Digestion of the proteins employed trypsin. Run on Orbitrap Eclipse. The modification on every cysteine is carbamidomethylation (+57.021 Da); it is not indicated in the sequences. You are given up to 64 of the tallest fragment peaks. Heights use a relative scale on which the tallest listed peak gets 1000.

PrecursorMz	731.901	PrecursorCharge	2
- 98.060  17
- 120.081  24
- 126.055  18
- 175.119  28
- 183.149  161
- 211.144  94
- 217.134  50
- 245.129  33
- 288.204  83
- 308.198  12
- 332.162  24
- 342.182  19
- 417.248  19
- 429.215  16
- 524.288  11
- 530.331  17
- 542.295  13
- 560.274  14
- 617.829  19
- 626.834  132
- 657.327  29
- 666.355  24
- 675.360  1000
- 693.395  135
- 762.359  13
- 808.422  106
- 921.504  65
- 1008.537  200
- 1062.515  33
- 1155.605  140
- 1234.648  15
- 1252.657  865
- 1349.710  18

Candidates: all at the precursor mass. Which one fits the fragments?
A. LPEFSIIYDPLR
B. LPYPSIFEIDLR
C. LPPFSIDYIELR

C, sequence LPPFSIDYIELR.

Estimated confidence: secure
Interpreted peaks:
675.360 y11++
1252.657 y10
1008.537 y8
183.149 a2
1155.605 y9
693.395 y5
626.834 y10++
808.422 y6
211.144 b2
288.204 y2
921.504 y7
217.134 PF-CO internal
245.129 PF internal
657.327 PPFSID internal
175.119 y1
120.081 immonium F
666.355 y11-H2O++
332.162 PFS internal
417.248 y3
617.829 y10-H2O++
342.182 PPF internal
1349.710 y11
530.331 y4
429.215 PPFS internal
1234.648 y10-H2O
560.274 PFSID internal
542.295 b5
308.198 b3
524.288 b5-H2O